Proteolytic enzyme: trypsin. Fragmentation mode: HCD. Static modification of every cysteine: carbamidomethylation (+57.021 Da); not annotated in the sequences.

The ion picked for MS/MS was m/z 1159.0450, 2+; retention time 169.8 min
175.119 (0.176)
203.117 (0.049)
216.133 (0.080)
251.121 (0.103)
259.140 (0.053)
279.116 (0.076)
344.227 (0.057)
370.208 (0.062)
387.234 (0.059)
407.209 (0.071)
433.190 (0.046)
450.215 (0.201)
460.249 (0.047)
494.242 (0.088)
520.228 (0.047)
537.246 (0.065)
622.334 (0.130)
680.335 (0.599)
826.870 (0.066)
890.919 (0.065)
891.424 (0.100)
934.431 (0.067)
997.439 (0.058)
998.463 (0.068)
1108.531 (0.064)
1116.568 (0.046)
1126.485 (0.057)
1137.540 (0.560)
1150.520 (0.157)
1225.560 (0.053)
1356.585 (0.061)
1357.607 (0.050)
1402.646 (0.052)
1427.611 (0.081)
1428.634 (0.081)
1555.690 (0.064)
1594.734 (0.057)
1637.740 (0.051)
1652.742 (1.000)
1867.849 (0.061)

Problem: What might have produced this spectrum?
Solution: [+43.0058]-FMKSKPGAAMVEMADGYAVDR
ID confidence: almost certain

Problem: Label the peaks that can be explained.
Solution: {"175.119": "y1+", "216.133": "int(KS)", "344.227": "int(KSK)", "370.208": "int(SKPG)", "433.190": "b3-NH3+", "450.215": "b3+", "460.249": "y4+", "520.228": "b4-NH3+", "537.246": "b4+", "680.335": "y6+", "826.870": "y16++", "890.919": "y17++", "891.424": "y17++ isotope", "934.431": "y18++", "997.439": "y9+", "1126.485": "y10+", "1150.520": "precursor-NH3++", "1225.560": "y11+", "1356.585": "y12+", "1427.611": "y13+", "1555.690": "y15+", "1637.740": "b15+", "1652.742": "y16+", "1867.849": "y18+"}

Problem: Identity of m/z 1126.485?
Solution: The peak at m/z 1126.485 is the ion y10+, which here means the last 10 residues (EMADGYAVDR), charge 1+.